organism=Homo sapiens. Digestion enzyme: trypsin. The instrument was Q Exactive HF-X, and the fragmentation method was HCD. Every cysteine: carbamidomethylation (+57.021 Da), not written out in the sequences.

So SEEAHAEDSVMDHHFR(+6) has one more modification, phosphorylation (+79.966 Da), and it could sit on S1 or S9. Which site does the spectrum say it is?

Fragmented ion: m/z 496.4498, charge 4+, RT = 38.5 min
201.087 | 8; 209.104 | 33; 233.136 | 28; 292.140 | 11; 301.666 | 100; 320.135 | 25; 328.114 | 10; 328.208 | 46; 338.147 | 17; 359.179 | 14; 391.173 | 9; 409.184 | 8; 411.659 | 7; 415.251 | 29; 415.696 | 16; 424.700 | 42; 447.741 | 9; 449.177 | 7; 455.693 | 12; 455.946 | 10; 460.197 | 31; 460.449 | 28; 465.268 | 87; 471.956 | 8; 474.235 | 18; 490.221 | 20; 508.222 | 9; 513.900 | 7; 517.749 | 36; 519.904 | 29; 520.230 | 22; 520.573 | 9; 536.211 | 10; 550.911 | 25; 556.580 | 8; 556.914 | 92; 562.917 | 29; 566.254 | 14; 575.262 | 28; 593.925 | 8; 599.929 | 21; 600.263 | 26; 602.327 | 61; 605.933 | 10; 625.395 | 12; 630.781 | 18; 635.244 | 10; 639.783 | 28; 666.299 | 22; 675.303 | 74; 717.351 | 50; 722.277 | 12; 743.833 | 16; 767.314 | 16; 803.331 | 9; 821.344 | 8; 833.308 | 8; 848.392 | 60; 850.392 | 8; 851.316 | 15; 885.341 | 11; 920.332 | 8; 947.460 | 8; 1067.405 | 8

Ion evidence (y8(2+) at 517.749, y13(3+) at 519.904 and y11(2+) at 675.303) fits S1, not S9. The peptide is S(ph)EEAHAEDSVMDHHFR(+6); the site is S1.

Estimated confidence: 99%
What each peak is:
328.208,y2 +FR(+6)
465.268,y3 +H
233.136,y3(2+)
602.327,y4 +H
301.666,y4(2+)
717.351,y5 +D
359.179,y5(2+)
848.392,y6 +M
424.700,y6(2+)
947.460,y7 +V
474.235,y7(2+)
517.749,y8(2+) +S
575.262,y9(2+) +D
639.783,y10(2+) +E
675.303,y11(2+) +A
743.833,y12(2+) +H
519.904,y13(3+) +A
562.917,y14(3+) +E
605.933,y15(3+) +E
415.696,y6-18(2+)
566.254,y9-18(2+)
630.781,y10-18(2+)
666.299,y11-18(2+)
328.114,b3-98
536.211,b5-98
851.316,b8-98
471.956,precursor-98(4+)
201.087,internal EA
209.104,internal AH
320.135,internal EAH-18
338.147,internal EAH
409.184,internal EAHA